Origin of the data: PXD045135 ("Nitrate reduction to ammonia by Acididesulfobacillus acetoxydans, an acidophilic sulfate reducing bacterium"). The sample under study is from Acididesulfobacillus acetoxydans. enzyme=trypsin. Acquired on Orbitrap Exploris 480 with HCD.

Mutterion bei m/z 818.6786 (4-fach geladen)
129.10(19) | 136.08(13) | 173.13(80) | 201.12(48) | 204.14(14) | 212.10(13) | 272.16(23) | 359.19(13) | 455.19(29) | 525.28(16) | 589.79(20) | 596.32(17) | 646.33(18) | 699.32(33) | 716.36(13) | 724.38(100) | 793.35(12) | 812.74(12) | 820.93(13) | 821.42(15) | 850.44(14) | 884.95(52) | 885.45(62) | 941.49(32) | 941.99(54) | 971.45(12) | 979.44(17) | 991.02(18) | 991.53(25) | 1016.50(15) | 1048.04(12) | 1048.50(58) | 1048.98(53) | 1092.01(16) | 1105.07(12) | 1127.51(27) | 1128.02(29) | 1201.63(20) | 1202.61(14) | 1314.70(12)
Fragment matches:
204.14,y2 +GK
716.36,y8
1201.63,y12
1314.70,y13 +L
820.93,y15^2 +YY
884.95,y17^2 +GA
941.49,y18^2 +L
991.02,y19^2 +V
1105.07,y21^2 +DL
525.28,b5
596.32,b6 +A
724.38,b7 +Q
821.42,b8 +P
589.79,b11^2 +NQD
646.33,b12^2 +L
129.10,y1-H2O
699.32,y8-NH3
455.19,int(PNQD)
136.08,immonium Y
885.45,y17^2 M+1
941.99,y18^2 M+1
991.53,y19^2 M+1
Match: DGRPVAQPNQDLVLGAYYLTIDRPGATGEGK
Estimated confidence: probable, 90%
Alternatives: -
Elemental formula: C143H227N41O47 | Calculated mass: 3270.6633 Da | Explained intensity: 57% | Backbone bonds with an ion: 14 of 30 | Residues whose order the peaks leave open: D1-V5, N9-Q10, G15-A16, T20-R23, P24-E29, G30-K31